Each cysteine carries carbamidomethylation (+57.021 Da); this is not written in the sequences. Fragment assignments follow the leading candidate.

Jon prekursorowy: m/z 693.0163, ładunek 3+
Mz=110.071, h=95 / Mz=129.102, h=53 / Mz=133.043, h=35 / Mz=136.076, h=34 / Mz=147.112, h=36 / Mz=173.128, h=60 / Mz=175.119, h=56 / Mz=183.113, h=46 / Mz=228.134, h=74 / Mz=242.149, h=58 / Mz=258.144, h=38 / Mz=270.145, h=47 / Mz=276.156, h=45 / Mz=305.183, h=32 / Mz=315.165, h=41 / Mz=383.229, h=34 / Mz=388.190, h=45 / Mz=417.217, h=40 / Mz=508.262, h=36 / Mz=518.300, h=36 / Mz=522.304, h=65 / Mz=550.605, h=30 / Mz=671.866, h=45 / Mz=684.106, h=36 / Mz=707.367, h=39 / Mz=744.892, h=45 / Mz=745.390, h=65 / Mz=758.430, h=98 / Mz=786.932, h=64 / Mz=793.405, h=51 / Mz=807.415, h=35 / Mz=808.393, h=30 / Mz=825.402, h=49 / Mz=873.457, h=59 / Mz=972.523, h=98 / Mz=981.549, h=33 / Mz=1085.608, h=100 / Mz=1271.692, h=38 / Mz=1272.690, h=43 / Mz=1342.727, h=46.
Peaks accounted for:
  175.119 y1
  522.304 y4
  758.430 y6
  873.457 y7
  972.523 y8
  1085.608 y9
  1271.692 y10
  1342.727 y11
  671.866 y11^2+
  745.390 y12^2+
  825.402 y13^2+
  228.134 b2
  315.165 b3
  793.405 y13-CH4SO^2+
  110.071 imm(H)
  133.043 imm(C(cam))
  136.076 imm(Y)
  1272.690 y10 M+1
Ranking: {"LNSLCM(ox)AWLVDHVYAIR": "99%"}
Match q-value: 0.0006 | Order not fixed by the main ion series: L1-N2, H12-V13, Y14-I16

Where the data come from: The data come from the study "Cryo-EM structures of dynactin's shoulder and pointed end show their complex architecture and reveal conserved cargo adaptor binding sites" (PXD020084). Organism: Homo sapiens. Experimental condition: run type: fraction series; material: purified dynactin complex from brain; treatment: BS3 crosslinking; dose: 1.5 mM BS3; time: 2 hours crosslinking at 4 °C; extract: strong cation exchange crosslink enrichment; fraction: SCX fractions 24-27. Digestion of the proteins employed trypsin. Spectrometer: Orbitrap Fusion Lumos.